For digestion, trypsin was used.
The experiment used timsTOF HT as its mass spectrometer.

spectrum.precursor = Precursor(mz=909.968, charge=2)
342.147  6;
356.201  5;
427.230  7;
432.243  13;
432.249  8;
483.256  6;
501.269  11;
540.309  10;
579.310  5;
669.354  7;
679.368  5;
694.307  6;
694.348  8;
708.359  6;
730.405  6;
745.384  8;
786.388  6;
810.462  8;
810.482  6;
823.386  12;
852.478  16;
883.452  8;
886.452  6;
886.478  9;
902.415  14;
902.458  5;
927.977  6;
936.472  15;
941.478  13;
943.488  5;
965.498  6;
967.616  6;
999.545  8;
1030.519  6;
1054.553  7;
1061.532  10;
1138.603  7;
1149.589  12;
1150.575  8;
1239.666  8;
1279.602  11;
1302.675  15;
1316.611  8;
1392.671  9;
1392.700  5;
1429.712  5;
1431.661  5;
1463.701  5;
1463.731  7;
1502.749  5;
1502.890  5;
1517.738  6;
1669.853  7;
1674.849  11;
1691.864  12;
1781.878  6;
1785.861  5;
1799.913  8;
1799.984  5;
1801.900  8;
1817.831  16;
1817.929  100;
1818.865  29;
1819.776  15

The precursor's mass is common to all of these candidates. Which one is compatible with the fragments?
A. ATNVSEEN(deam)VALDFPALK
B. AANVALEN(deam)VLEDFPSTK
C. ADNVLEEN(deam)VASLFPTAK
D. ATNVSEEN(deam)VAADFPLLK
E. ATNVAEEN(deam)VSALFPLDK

Select B (AANVALEN(deam)VLEDFPSTK). Matched b and y ions by option: 0 for A, 13 for B, 0 for C, 0 for D and 0 for E.

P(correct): 0.95
Fragment matches: 936.472 [y8] | 432.243 [y4] | 823.386 [y7] | 1279.602 [y11] | 540.309 [b6] | 883.452 [b9] | 694.348 [y6] | 1150.575 [y10] | 427.230 [b5] | 669.354 [b7] | 1463.731 [y13] | 1392.700 [y12] | 579.310 [y5]